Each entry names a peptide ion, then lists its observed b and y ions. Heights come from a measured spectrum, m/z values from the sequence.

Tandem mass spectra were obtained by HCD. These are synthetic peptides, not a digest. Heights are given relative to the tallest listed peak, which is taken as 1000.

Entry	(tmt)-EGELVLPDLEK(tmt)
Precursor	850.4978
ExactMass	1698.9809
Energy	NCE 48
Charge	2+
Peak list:
x=359.213 y=180 b1
x=376.276 y=240 y1
x=416.234 y=150 b2
x=505.318 y=80 y2
x=545.277 y=1000 b3
x=618.402 y=170 y3
x=658.361 y=630 b4
x=733.429 y=30 y4
x=757.429 y=250 b5
x=830.482 y=130 y5
x=870.513 y=40 b6
x=943.566 y=30 y6
x=1082.593 y=20 b8
$$$$

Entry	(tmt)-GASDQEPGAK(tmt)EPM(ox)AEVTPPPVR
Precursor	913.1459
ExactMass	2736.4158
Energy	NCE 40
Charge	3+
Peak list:
x=175.119 y=340 y1
x=287.192 y=140 b1
x=358.229 y=180 b2
x=371.240 y=80 y3
x=445.261 y=100 b3
x=468.293 y=140 y4
x=560.288 y=1000 b4
x=565.346 y=840 y5
x=666.393 y=180 y6
x=688.346 y=370 b5
x=700.383 y=370 b10²⁺
x=764.904 y=450 b11²⁺
x=765.462 y=280 y7
x=813.430 y=80 b12²⁺
x=817.389 y=800 b6
x=886.948 y=20 b13²⁺
x=894.504 y=120 y8
x=914.442 y=50 b7
x=961.024 y=20 y16²⁺
x=965.541 y=190 y9
x=971.463 y=110 b8
x=986.988 y=50 b15²⁺
x=1036.522 y=20 b16²⁺
x=1042.500 y=160 b9
x=1087.046 y=10 b17²⁺
x=1209.630 y=50 y11
x=1528.801 y=30 b11
$$$$

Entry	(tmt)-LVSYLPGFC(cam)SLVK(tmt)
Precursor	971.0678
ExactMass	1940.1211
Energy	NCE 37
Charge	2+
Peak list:
x=343.254 y=720 b1
x=376.276 y=620 y1
x=442.323 y=500 b2
x=475.344 y=310 y2
x=529.355 y=710 b3
x=568.820 y=50 y8²⁺
x=588.428 y=130 y3
x=625.362 y=10 y9²⁺
x=675.460 y=170 y4
x=692.418 y=890 b4
x=805.502 y=810 b5
x=835.491 y=160 y5
x=902.555 y=10 b6
x=959.576 y=50 b7
x=982.559 y=90 y6
x=1039.581 y=100 y7
x=1106.645 y=50 b8
x=1136.634 y=1000 y8
x=1249.718 y=130 y9
x=1266.675 y=20 b9
x=1353.707 y=30 b10
x=1412.781 y=40 y10
x=1466.792 y=30 b11
x=1499.813 y=100 y11
x=1565.860 y=20 b12
x=1598.881 y=60 y12
$$$$

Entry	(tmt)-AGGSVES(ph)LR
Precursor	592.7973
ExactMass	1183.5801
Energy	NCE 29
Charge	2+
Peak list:
x=175.119 y=510 y1
x=288.203 y=1000 y2
x=301.207 y=160 b1
x=358.229 y=50 b2
x=415.250 y=20 b3
x=455.201 y=40 y3
x=502.282 y=120 b4
x=601.351 y=230 b5
x=730.393 y=150 b6
$$$$

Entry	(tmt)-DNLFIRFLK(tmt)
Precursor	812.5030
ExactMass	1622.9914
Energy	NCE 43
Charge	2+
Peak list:
x=345.197 y=770 b1
x=376.276 y=970 y1
x=453.310 y=40 y5²⁺
x=459.240 y=830 b2
x=489.360 y=360 y2
x=494.793 y=160 b6²⁺
x=526.845 y=50 y6²⁺
x=568.327 y=40 b7²⁺
x=572.324 y=950 b3
x=583.387 y=80 y7²⁺
x=624.869 y=40 b8²⁺
x=636.428 y=540 y3
x=640.408 y=720 y8²⁺
x=719.393 y=1000 b4
x=792.529 y=90 y4
x=832.477 y=450 b5
x=905.613 y=60 y5
x=988.578 y=100 b6
x=1052.682 y=120 y6
x=1248.730 y=40 b8
x=1279.809 y=220 y8
$$$$

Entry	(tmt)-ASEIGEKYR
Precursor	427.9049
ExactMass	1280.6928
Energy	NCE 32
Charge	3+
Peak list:
x=175.119 y=80 y1
x=233.642 y=30 y3²⁺
x=298.164 y=20 y4²⁺
x=301.207 y=50 b1
x=326.674 y=220 y5²⁺
x=338.182 y=160 y2
x=383.216 y=230 y6²⁺
x=388.239 y=170 b2
x=466.277 y=220 y3
x=491.254 y=20 y8²⁺
x=517.282 y=1000 b3
x=595.320 y=130 y4
x=630.366 y=70 b4
x=652.341 y=590 y5
x=687.387 y=90 b5
x=765.425 y=30 y6
x=816.430 y=40 b6
$$$$